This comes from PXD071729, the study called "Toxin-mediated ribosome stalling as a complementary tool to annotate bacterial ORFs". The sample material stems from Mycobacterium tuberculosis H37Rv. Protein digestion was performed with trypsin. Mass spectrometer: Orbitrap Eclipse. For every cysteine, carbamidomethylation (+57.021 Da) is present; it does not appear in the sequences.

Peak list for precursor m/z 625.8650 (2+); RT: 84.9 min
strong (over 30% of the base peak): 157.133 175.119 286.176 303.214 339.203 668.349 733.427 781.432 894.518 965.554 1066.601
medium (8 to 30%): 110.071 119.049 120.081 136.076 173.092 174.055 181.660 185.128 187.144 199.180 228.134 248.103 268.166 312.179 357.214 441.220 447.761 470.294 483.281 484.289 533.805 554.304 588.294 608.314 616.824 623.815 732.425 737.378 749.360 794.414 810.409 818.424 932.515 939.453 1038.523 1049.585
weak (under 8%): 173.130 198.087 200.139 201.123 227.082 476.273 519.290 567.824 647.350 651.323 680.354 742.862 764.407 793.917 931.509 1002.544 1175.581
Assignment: AITALLNLEHR (99%)
Calculated monoisotopic mass: 1249.7143 Da; Cleavages seen: 9 of 10; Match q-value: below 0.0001; Organism: Mycobacterium tuberculosis; Neutral mass: 1249.715 Da; Order not fixed by the main ion series: A1-I2
Ion assignments: 175.12 -> y1, 312.18 -> y2, 441.22 -> y3, 554.30 -> y4, 668.35 -> y5, 781.43 -> y6, 894.52 -> y7, 447.76 -> y7^2+, 965.55 -> y8, 483.28 -> y8^2+, 1066.60 -> y9, 533.81 -> y9^2+, 185.13 -> b2, 286.18 -> b3, 357.21 -> b4, 470.29 -> b5, 651.32 -> y5-NH3, 764.41 -> y6-NH3, 1049.59 -> y9-NH3, 268.17 -> b3-H2O, 339.20 -> b4-H2O, 157.13 -> a2, 173.09 -> int(TA), 200.14 -> int(LN-CO), 228.13 -> int(LN), 110.07 -> immonium H